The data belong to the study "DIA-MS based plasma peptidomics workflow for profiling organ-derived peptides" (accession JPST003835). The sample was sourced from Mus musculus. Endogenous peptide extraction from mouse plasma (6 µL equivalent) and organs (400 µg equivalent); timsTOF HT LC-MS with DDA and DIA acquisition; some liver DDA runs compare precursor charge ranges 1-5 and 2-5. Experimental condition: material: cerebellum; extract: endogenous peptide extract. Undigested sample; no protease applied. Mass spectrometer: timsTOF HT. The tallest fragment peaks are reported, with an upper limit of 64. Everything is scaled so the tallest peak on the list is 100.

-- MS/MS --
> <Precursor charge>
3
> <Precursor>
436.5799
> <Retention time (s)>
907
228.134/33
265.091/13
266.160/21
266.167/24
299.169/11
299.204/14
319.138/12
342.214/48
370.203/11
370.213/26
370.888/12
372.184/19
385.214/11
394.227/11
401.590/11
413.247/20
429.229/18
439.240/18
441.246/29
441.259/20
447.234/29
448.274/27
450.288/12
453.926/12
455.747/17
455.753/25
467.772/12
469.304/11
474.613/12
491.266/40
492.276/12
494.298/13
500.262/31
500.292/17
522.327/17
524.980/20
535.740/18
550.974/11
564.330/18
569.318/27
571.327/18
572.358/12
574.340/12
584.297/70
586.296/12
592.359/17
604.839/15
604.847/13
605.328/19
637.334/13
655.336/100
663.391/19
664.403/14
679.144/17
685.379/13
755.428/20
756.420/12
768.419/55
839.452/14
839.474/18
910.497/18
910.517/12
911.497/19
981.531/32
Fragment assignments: y2 319.138, y3 447.234, y4 584.297, y5 655.336, y6 768.419, y7 839.452, y8 910.497, y8++ 455.747, y9 981.531, y9++ 491.266, y11++ 569.318, y12++ 604.839, b3 228.134, y3-H2O 429.229, int(AHKY) 500.262, y8 M+1 911.497
Putative peptide: VAGVAAALAHKYH, probability 99%
Elemental formula: C60H94N18O15
Monoisotopic mass: 1306.7146 Da
Backbone bonds with an ion: 11 of 12
From protein: Beta-globin (Hbb-bs, A8DUK4)
Measured neutral mass: 1306.718 Da
Residues whose order the peaks leave open: Y12-H13